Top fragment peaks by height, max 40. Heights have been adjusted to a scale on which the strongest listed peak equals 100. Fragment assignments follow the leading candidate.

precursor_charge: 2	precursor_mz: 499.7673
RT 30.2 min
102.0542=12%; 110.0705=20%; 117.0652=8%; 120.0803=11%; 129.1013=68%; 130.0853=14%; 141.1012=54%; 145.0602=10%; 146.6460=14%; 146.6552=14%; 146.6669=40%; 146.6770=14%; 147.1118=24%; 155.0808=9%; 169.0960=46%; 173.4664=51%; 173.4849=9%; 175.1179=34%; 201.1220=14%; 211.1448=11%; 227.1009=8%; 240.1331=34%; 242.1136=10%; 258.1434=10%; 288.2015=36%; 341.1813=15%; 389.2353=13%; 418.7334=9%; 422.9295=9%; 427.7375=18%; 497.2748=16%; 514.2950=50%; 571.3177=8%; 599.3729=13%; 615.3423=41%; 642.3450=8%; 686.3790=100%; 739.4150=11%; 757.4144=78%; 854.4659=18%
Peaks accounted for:
y1 +R 175.1179
y2 +I 288.2015
y4 +PE 514.2950
y5 +T 615.3423
y6 +A 686.3790
y7 +A 757.4144
y8 +P 854.4659
y8++ 427.7375
b2 +GS 145.0602
b3 +P 242.1136
y8-H2O++ 418.7334
a2 117.0652
int(PA-CO) 141.1012
int(PA) 169.0960
int(PE) 227.1009
int(PAA) 240.1331
int(PAAT) 341.1813
immonium E 102.0542
Top candidate: GSPAATPEIR 99%
Elemental formula: C42H71N13O15
Calculated monoisotopic mass: 997.5193 Da
Precursor error: +0.8 ppm
Intensity explained: 59%
Bond coverage: 7 of 9
Protein match: Myc box-dependent-interacting protein 1 (BIN1, O00499)
Residues the ladder does not order: G1-S2, P7-E8

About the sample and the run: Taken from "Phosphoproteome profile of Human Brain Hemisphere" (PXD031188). Source species: Homo sapiens. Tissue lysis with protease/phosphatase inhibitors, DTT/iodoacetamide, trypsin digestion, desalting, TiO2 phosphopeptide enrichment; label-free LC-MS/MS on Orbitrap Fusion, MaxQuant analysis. The sample: material: brain, frontal cortex; hemisphere: right; extract: TiO2 phosphopeptide enrichment. Peptides were generated by digestion with trypsin. Instrument = Orbitrap Fusion; fragmentation = HCD.